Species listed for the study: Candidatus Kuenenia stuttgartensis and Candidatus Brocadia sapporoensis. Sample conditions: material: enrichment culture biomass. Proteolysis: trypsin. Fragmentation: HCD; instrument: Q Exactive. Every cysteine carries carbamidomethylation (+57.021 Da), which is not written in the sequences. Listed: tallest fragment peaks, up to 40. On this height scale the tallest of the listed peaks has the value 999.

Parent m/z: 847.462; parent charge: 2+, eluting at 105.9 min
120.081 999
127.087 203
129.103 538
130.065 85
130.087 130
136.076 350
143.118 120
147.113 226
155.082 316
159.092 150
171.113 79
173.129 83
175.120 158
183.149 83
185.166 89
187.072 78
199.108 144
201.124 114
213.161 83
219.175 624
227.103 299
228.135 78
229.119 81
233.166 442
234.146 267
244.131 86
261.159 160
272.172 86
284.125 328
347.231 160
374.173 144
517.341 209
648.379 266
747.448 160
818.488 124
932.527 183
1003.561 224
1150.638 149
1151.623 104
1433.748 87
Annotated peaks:
y1 +K: 147.11
y2 +S: 234.15
y3 +L: 347.23
y5 +GL: 517.34
y6 +M: 648.38
y7 +V: 747.45
y8 +A: 818.49
y9 +N: 932.53
y10 +A: 1003.56
y11 +F: 1150.64
y14 +GPE: 1433.75
b2 +FL: 261.16
y1-H2O: 129.10
y1-NH3: 130.09
a2: 233.17
internal-GP-CO: 127.09
internal-LG-CO: 143.12
internal-GP: 155.08
internal-LG: 171.11
internal-LS-CO: 173.13
internal-PE-CO: 199.11
internal-LS: 201.12
internal-PE: 227.10
internal-GPE: 284.13
internal-PEF: 374.17
immonium F: 120.08
Leading candidate: FLGPEFANAVMGLLSK
Estimated confidence: very likely, 90%
Chemical formula: C79H124N18O21S | Share of listed intensity explained: 74% | Backbone bonds with an ion: 11 of 15 | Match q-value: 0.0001 | Organism: Kuenenia stuttgartiensis | Stretches of unproven order: F1-L2, G3-E5, G12-L13